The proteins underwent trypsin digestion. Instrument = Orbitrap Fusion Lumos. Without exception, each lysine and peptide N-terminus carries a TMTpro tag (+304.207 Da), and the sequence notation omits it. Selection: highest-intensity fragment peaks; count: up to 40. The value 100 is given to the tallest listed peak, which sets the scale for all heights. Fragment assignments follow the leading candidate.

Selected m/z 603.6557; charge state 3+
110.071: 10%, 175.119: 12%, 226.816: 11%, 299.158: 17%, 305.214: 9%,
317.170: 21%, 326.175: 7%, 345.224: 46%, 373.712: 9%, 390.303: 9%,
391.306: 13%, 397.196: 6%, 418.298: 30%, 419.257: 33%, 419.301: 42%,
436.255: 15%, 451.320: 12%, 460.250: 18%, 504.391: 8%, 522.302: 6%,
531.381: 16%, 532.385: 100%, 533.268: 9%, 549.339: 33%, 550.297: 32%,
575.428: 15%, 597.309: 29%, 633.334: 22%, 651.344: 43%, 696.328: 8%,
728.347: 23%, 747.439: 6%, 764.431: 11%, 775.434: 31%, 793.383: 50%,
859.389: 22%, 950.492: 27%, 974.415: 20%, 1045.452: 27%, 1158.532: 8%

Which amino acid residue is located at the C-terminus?
R, that is, arginine.

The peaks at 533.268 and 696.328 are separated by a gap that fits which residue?
A gap of 163.060 fits tyrosine (Y), residue mass 163.063.

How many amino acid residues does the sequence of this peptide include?
12 residues in total.

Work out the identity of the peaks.
m/z 175.119: y1 +R
m/z 533.268: y4 +TQE
m/z 696.328: y5 +Y
m/z 793.383: y6 +P
m/z 397.196: y6 2+
m/z 436.255: b1 +M
m/z 549.339: b2 +L
m/z 775.434: b4 +PE
m/z 747.439: a4
m/z 305.214: tag ion

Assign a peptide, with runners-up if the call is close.
MLPELQPYTQER [firm]
Probable second peptide in the scan: NMTLADMMHDGLR, 3+, precursor 603.63. Ions: y3 345.224, y4 460.250, b2 550.297, y5 597.309, b3 651.344, y6 728.347, b4 764.431, y7 859.389, b6 950.492, y8 974.415, y9 1045.452, y10 1158.532